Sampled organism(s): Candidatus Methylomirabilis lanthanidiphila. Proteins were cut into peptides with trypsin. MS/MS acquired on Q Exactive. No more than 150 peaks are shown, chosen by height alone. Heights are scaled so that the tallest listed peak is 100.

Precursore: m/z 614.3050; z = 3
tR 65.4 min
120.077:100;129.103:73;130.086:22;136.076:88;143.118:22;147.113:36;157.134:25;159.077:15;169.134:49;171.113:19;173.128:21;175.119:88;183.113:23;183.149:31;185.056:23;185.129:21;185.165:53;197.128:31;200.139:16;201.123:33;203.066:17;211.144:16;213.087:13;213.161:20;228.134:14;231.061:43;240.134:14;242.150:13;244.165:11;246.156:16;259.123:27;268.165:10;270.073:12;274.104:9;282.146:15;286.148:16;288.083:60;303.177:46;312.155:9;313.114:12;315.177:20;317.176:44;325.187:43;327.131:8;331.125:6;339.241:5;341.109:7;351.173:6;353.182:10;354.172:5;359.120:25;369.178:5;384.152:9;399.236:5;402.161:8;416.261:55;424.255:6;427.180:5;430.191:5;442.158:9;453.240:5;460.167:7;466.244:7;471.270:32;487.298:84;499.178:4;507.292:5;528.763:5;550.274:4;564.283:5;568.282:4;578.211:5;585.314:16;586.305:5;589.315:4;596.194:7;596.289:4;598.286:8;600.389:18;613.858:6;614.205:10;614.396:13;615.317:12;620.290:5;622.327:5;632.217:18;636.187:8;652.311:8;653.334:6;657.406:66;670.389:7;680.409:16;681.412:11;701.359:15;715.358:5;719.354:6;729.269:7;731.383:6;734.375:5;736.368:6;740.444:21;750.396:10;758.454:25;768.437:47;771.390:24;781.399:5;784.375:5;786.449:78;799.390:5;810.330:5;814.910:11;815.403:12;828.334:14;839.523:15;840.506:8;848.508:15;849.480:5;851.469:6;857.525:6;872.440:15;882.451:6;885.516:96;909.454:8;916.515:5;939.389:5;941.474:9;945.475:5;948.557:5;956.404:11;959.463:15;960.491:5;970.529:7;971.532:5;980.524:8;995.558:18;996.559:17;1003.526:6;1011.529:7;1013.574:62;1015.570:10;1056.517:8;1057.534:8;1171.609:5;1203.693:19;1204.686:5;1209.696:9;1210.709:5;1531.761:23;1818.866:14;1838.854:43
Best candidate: DDGATGDPVQVT[Formyl]GLALGAR - 90%
Chemical formula: C76H125N23O30
Explained intensity: 39%
Cleavages seen: 16 of 18
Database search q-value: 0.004
From protein: IPTL-CTERM protein sorting domain-containing protein (MELA_00855, A0A564ZIL9)
Organism: Candidatus Methylomirabilis
Residues the ladder does not order: G6-D7
Identified fragments: 175.119 (y1); 246.156 (y2); 303.177 (y3); 416.261 (y4); 487.298 (y5); 600.389 (y6); 657.406 (y7); 786.449 (y8); 885.516 (y9); 1013.574 (y10); 507.292 (y10(2+)); 1209.696 (y12); 231.061 (b2); 288.083 (b3); 359.120 (b4); 460.167 (b5); 632.217 (b7); 729.269 (b8); 828.334 (b9); 956.404 (b10); 286.148 (y3-NH3); 399.236 (y4-NH3); 768.437 (y8-H2O); 995.558 (y10-H2O); 270.073 (b3-H2O); 341.109 (b4-H2O); 442.158 (b5-H2O); 499.178 (b6-H2O); 810.330 (b9-H2O); 203.066 (a2); 331.125 (a4); 242.150 (internal-GLA); 274.104 (internal-TGD); 312.155 (internal-DPV); 325.187 (internal-PVQ); 369.178 (internal-GDPV); 424.255 (internal-PVQV); 996.559 (y10-H2O isotope); 1210.709 (y12 isotope)